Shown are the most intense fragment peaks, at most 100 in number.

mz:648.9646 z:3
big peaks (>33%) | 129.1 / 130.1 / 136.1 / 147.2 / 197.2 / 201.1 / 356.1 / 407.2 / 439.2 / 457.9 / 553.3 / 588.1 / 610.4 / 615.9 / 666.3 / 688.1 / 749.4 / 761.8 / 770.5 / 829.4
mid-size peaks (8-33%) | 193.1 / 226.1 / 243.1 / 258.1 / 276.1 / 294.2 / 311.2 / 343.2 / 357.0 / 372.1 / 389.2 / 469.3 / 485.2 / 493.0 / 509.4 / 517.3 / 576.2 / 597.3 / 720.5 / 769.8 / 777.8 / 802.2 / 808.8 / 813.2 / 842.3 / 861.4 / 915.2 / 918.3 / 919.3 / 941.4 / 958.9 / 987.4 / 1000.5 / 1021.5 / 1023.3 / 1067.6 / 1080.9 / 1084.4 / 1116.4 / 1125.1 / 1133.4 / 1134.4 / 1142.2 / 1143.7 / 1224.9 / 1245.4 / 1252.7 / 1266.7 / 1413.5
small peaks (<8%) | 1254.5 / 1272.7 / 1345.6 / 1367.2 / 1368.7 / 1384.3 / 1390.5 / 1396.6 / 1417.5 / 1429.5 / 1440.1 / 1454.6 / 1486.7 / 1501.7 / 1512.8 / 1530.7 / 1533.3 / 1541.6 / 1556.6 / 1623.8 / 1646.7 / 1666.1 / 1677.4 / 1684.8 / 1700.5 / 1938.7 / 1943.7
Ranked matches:
1) VAMSHFEANEYINYEK | confident, 99%
Molecular formula: C87H125N21O28S | Precursor error: -0.2 ppm | Bond coverage: 11 of 15 | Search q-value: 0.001 | Protein: Aconitate hydratase, mitochondrial (aco2.S, Q6DKB9) | Position in protein: 34-49 | Protein's organism: Xenopus laevis | Residues whose order the peaks leave open: A2-S4, H5-F6, A8-N9
Fragment annotation: y1 = 147.2; y2 = 276.1; y3 = 439.2; y4 = 553.3; y5 = 666.3; y6 = 829.4; y9 = 1143.7; y10 = 1272.7; y12 = 1556.6; y15^3 = 615.9; b4 = 389.2; b7 = 802.2; b9 = 987.4; b10 = 1116.4; y1-18 = 129.1; y2-18 = 258.1; y7-17 = 941.4; y10-18 = 1254.5; b4-17 = 372.1; b9-18^2 = 485.2; Imm-Y = 136.1

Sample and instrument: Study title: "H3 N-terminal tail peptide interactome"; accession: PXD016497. Species: Xenopus laevis. Sample details: material: egg extract; extract: biotinylated H3.3 N-terminal tail peptide pull-down, streptavidin beads. Enzyme: trypsin. The mass spectrometer used was Orbitrap Fusion, with HCD as the fragmentation method. Fragment masses are of low resolution, good to about 0.5 m/z.